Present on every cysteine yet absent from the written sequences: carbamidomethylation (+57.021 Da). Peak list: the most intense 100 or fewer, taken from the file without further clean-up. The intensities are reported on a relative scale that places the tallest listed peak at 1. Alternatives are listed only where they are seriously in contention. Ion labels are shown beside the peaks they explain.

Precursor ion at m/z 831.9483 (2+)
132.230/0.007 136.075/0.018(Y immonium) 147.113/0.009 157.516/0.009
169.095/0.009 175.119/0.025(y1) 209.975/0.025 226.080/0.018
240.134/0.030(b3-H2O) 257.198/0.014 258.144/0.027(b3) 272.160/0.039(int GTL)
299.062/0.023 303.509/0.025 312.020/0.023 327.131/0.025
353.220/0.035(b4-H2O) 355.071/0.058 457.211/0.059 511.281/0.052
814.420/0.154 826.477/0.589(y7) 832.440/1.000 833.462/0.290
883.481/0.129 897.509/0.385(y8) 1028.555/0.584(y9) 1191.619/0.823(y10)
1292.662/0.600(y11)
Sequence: VGTLTYMAPEVLVNR (prob. 99%)
PTMs: none
Formula: C74H123N19O22S
Calculated monoisotopic mass: 1661.8811 Da
Bonds covered: 7 of 14
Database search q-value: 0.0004

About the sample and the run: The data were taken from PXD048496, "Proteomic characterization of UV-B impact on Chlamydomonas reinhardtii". Taxonomy: Chlamydomonas reinhardtii. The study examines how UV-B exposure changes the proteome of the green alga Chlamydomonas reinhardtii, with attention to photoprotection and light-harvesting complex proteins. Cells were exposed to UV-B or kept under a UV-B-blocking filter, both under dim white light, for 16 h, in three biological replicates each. Experimental condition: material: cells, membrane-enriched pellet; treatment: UV-B; time: 16 h; medium: High Salt Medium. Enzyme: trypsin. The peptides were measured on Q Exactive HF.